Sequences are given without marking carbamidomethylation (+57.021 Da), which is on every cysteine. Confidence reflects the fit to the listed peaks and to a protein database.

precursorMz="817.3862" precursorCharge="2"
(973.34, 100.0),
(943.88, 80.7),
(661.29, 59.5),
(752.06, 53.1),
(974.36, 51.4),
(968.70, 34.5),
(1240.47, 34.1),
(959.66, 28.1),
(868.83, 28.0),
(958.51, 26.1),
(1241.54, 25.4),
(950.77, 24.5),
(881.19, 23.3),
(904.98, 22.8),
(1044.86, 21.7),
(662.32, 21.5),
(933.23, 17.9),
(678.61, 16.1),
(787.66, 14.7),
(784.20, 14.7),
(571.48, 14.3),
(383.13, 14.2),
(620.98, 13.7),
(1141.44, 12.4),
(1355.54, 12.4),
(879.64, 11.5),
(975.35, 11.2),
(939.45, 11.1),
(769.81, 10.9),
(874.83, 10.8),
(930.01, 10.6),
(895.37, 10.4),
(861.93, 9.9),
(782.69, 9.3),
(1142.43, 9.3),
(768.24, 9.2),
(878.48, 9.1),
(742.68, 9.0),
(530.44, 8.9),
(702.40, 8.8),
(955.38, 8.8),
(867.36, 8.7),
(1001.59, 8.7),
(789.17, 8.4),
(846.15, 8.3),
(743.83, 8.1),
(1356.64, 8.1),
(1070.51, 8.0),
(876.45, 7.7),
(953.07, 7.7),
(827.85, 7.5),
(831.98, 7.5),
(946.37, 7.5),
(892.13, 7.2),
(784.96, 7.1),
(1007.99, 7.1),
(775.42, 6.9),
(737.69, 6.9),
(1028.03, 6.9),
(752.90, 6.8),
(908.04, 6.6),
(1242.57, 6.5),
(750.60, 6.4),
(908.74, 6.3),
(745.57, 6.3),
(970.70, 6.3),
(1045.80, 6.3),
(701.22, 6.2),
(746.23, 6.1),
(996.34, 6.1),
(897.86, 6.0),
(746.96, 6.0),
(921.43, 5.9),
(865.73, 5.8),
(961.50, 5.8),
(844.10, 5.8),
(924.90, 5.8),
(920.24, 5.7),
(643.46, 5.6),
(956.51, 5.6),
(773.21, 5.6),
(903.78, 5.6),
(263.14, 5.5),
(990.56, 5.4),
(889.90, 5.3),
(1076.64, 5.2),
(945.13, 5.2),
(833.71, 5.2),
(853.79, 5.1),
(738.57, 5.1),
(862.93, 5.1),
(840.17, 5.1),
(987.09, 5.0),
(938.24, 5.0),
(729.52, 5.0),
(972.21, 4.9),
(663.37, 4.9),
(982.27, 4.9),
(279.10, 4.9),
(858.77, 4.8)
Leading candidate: DGFMIHSGQPAVDFI (0.99)
Modified residues: none; Monoisotopic mass: 1632.7606 Da; Mass error: -1.7 ppm; Share of listed intensity explained: 32%; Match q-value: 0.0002; Protein: Small ribosomal subunit protein uS3 (rps3, O60128); Taxon: Schizosaccharomyces pombe; Observed mass: 1632.758 Da; Residues whose order the peaks leave open: D1-H6, S7-Q9, P10-A11
What each peak is:
y2 279.10
y6 661.29
b6 701.22
b9 973.34
b11 1141.44
b12 1240.47
b13 1355.54
b14^2 752.06
b9-H2O 955.38
y6 M+1 662.32
b9-H2O M+1 956.51
b9 M+1 974.36
b11 M+1 1142.43
b12 M+1 1241.54
b13 M+1 1356.64

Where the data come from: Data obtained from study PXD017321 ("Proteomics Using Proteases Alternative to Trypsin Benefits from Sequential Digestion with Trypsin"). The sample was sourced from Schizosaccharomyces pombe OY26. Which instrument and fragmentation? LTQ Orbitrap Elite and CID. Fragments were measured at unit resolution, so match them within 0.5 m/z.